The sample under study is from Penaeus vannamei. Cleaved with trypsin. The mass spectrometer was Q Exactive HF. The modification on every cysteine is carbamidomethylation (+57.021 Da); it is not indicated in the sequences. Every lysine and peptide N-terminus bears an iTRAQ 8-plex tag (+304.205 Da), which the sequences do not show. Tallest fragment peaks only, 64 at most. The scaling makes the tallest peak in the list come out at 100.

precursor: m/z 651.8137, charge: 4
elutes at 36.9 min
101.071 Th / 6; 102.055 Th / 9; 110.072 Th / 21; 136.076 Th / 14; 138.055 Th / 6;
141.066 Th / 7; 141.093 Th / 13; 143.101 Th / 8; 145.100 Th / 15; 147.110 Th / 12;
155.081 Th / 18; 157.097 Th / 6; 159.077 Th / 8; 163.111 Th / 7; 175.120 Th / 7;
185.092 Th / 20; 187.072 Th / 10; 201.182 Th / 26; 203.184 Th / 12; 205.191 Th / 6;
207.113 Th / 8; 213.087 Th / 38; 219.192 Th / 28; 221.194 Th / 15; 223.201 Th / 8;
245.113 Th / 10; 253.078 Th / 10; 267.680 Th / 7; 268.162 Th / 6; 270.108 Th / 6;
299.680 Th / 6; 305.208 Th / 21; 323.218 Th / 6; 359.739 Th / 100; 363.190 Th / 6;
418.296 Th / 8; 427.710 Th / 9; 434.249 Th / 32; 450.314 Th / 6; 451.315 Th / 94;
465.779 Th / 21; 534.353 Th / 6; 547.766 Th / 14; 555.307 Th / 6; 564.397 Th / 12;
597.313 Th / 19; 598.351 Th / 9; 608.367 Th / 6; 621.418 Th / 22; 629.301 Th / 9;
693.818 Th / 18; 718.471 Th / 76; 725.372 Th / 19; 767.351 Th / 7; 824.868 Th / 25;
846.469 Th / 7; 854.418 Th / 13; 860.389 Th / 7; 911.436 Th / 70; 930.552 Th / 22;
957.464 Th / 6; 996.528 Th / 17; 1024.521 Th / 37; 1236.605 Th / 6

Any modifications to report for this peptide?
Yes. To report: oxidation on M15.

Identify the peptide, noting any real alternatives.
1) SYLCEHYEFDATDAM[+15.9949]K [99%]

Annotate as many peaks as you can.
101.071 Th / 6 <unassigned>; 102.055 Th / 9 <imm. E>; 110.072 Th / 21 <imm. H>; 136.076 Th / 14 <imm. Y>; 138.055 Th / 6 <unassigned>;
141.066 Th / 7 <unassigned>; 141.093 Th / 13 <unassigned>; 143.101 Th / 8 <unassigned>; 145.100 Th / 15 <unassigned>; 147.110 Th / 12 <unassigned>;
155.081 Th / 18 <unassigned>; 157.097 Th / 6 <unassigned>; 159.077 Th / 8 <unassigned>; 163.111 Th / 7 <unassigned>; 175.120 Th / 7 <unassigned>;
185.092 Th / 20 <unassigned>; 187.072 Th / 10 <unassigned>; 201.182 Th / 26 <unassigned>; 203.184 Th / 12 <unassigned>; 205.191 Th / 6 <unassigned>;
207.113 Th / 8 <unassigned>; 213.087 Th / 38 <unassigned>; 219.192 Th / 28 <unassigned>; 221.194 Th / 15 <unassigned>; 223.201 Th / 8 <unassigned>;
245.113 Th / 10 <unassigned>; 253.078 Th / 10 <unassigned>; 267.680 Th / 7 <y2-CH4SO^2>; 268.162 Th / 6 <unassigned>; 270.108 Th / 6 <unassigned>;
299.680 Th / 6 <y2^2>; 305.208 Th / 21 <unassigned>; 323.218 Th / 6 <unassigned>; 359.739 Th / 100 <unassigned>; 363.190 Th / 6 <unassigned>;
418.296 Th / 8 <unassigned>; 427.710 Th / 9 <unassigned>; 434.249 Th / 32 <unassigned>; 450.314 Th / 6 <unassigned>; 451.315 Th / 94 <y1>;
465.779 Th / 21 <unassigned>; 534.353 Th / 6 <y2-CH4SO>; 547.766 Th / 14 <b6^2>; 555.307 Th / 6 <b2>; 564.397 Th / 12 <unassigned>;
597.313 Th / 19 <unassigned>; 598.351 Th / 9 <y2>; 608.367 Th / 6 <unassigned>; 621.418 Th / 22 <unassigned>; 629.301 Th / 9 <b7^2>;
693.818 Th / 18 <b8^2>; 718.471 Th / 76 <unassigned>; 725.372 Th / 19 <unassigned>; 767.351 Th / 7 <b9^2>; 824.868 Th / 25 <b10^2>;
846.469 Th / 7 <unassigned>; 854.418 Th / 13 <unassigned>; 860.389 Th / 7 <b11^2>; 911.436 Th / 70 <unassigned>; 930.552 Th / 22 <unassigned>;
957.464 Th / 6 <b5>; 996.528 Th / 17 <unassigned>; 1024.521 Th / 37 <unassigned>; 1236.605 Th / 6 <unassigned>